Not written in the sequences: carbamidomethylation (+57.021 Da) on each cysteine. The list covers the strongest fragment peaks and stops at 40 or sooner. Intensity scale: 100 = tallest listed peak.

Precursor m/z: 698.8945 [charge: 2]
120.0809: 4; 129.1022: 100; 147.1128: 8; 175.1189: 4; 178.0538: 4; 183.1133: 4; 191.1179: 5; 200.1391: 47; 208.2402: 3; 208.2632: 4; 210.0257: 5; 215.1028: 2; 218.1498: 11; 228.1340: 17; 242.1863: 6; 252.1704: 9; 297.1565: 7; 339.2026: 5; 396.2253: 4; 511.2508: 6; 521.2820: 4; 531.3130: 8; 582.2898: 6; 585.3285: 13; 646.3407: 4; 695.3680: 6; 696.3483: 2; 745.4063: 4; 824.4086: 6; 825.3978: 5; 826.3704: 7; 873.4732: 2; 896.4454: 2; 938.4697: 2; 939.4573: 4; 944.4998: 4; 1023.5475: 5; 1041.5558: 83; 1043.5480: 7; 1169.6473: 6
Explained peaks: y1 +K at 147.1128, y2 +A at 218.1498, y5 +ALE at 531.3130, y6 +D at 646.3407, y7 +V at 745.4063, y8 +Q at 873.4732, y9 +A at 944.4998, y10 +P at 1041.5558, y10++ at 521.2820, y11 +K at 1169.6473, y11++ at 585.3285, b2 +NL at 228.1340, y1-H2O at 129.1022, y10-H2O at 1023.5475, b3-NH3 at 339.2026, a2 at 200.1391, internal VD at 215.1028, internal LK at 242.1863, internal PAQ at 297.1565, internal PAQV at 396.2253, internal PAQVD at 511.2508, internal PAQVDA at 582.2898
Top candidate: NLKPAQVDALEAK (prob. 0.99)
Molecular formula: C61H105N17O20
Calculated monoisotopic mass: 1395.7722 Da
Error: +1.6 ppm
Matched intensity: 81%
Bond coverage: 9 of 12
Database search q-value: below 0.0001
Protein: Integral membrane protein (RAM_06250, A0A9R0NSF2)
Position in protein: 198-210

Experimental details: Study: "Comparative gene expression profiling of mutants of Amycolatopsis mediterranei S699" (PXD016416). The sample was taken from Amycolatopsis mediterranei S699. Conditions of this sample: material: cells. The peptides come from proteins digested with trypsin. The measurements were made on Q Exactive.